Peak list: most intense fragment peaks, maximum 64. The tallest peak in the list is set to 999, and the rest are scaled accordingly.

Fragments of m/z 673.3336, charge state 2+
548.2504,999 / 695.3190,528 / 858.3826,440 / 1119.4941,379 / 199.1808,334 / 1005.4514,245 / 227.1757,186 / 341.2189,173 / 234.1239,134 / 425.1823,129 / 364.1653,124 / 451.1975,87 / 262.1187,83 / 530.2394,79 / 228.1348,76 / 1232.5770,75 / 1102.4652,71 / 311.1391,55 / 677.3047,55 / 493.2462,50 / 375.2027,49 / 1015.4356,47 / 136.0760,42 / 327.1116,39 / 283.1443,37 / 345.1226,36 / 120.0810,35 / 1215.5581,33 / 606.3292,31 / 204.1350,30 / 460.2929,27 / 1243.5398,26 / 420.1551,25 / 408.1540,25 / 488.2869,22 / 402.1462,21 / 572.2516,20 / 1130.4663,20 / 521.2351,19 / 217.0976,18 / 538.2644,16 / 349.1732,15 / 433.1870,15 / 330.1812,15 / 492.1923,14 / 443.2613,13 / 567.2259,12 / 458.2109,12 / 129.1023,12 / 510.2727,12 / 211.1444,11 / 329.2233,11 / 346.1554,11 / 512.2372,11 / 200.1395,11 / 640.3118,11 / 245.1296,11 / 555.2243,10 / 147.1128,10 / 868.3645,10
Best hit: ILNFYFPSC(+57.02)GK (0.99)
Chemical formula: C64H92N14O16S | Monoisotopic mass: 1344.6536 Da | Cleavages seen: 10 of 10 | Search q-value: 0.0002 | Order taken from the database: none
Fragment assignments: 147.11 = y(1)+; 204.14 = y(2)+; 364.17 = y(3)+; 451.20 = y(4)+; 548.25 = y(5)+; 695.32 = y(6)+; 858.38 = y(7)+; 1005.45 = y(8)+; 1119.49 = y(9)+; 1232.58 = y(10)+; 227.18 = b(2)+; 341.22 = b(3)+; 488.29 = b(4)+; 129.10 = y(1)-H2O+; 346.16 = y(3)-H2O+; 433.19 = y(4)-H2O+; 530.24 = y(5)-H2O+; 677.30 = y(6)-H2O+; 1102.47 = y(9)-NH3+; 1215.56 = y(10)-NH3+; 199.18 = a(2)+; 460.29 = a(4)+; 200.14 = LN-CO internal; 228.13 = LN internal; 234.12 = NF-CO internal; 245.13 = FP internal; 262.12 = NF internal; 283.14 = FY-CO internal; 311.14 = FY internal; 327.11 = PSC(+57.02)-H2O internal; 345.12 = PSC(+57.02) internal; 375.20 = LNF internal; 402.15 = PSC(+57.02)G internal; 425.18 = NFY internal; 458.21 = FYF internal; 492.19 = FPSC(+57.02) internal; 538.26 = LNFY internal; 572.25 = NFYF internal; 120.08 = imm F; 136.08 = imm Y

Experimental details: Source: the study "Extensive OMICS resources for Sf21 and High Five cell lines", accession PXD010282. The study covers Spodoptera frugiperda and Trichoplusia ni. The sample: strain: High Five; material: cells; extract: tryptic peptides, high pH reversed-phase prefractionated; method: MaxQuant Andromeda peak list, HCD FTMS. Enzyme: trypsin. Fragment m/z values are singly charged equivalents where a charge could be assigned, and as recorded otherwise.